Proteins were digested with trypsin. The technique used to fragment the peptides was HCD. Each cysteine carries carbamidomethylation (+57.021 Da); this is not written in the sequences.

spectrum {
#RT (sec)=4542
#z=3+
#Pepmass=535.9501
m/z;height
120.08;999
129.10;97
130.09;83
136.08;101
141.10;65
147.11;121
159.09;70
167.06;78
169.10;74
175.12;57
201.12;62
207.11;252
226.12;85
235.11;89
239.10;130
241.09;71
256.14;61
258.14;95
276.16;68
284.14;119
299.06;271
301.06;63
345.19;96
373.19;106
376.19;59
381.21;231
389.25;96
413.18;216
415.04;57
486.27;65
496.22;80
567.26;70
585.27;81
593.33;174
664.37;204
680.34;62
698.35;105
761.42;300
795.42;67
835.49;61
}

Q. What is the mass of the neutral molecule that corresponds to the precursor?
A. 1604.828 Da, obtained as 3 × (m/z − 1.00728).

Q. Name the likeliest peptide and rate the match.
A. LPWETAFPAGFLEK 99%

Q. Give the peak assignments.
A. {"120.08": "immonium F", "761.42": "y7", "381.21": "y7^2", "413.18": "internal PWE", "664.37": "y6", "593.33": "y5", "147.11": "y1", "284.14": "internal PW", "373.19": "internal FPAG", "698.35": "b6", "129.10": "y1-18", "258.14": "y2-18", "226.12": "internal PAG", "130.09": "y1-17", "585.27": "internal PWETA", "169.10": "internal PA", "159.09": "immonium W", "276.16": "y2", "141.10": "internal PA-28", "486.27": "internal PAGFL", "680.34": "b6-18", "256.14": "internal PW-28"}

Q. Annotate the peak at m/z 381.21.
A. At m/z 381.21: y7^2, corresponding to the last 7 residues (PAGFLEK), charge 2+.

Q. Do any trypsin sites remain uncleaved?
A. None present.

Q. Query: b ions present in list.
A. b6.